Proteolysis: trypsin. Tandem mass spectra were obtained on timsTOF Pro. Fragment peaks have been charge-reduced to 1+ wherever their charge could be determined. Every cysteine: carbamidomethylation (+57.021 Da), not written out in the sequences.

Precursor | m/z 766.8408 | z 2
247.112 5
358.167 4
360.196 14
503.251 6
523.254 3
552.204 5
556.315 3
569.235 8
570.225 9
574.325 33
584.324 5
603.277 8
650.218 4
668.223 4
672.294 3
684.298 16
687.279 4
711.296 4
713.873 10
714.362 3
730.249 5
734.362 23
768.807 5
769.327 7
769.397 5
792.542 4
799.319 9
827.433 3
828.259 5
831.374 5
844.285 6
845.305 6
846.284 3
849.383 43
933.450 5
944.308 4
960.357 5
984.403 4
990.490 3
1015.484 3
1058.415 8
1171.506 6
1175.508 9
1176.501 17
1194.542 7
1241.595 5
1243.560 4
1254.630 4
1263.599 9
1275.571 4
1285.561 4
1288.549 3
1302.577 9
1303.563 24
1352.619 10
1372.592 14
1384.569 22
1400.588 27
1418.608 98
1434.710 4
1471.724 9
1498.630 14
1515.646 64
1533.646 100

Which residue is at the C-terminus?
Residue: proline (P).

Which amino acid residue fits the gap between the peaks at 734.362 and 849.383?
With a residue mass of 115.027, aspartate (D) matches the gap of 115.021.

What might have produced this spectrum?
VM[+15.9949]IK[+86.0368]CDPNDQNP (confidence 0.90)

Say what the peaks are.
849.38 -> b6, 574.33 -> b4, 1400.59 -> b11-17, 1303.56 -> b10, 734.36 -> b5, 684.30 -> y6, 360.20 -> b3, 799.32 -> y7, 1175.51 -> b9, 570.23 -> y5-17, 603.28 -> internal IK[+86.0368]CD, 569.24 -> y5-18, 247.11 -> b2, 831.37 -> b6-18, 1285.56 -> b10-18, 358.17 -> y3, 1275.57 -> a10, 556.32 -> b4-18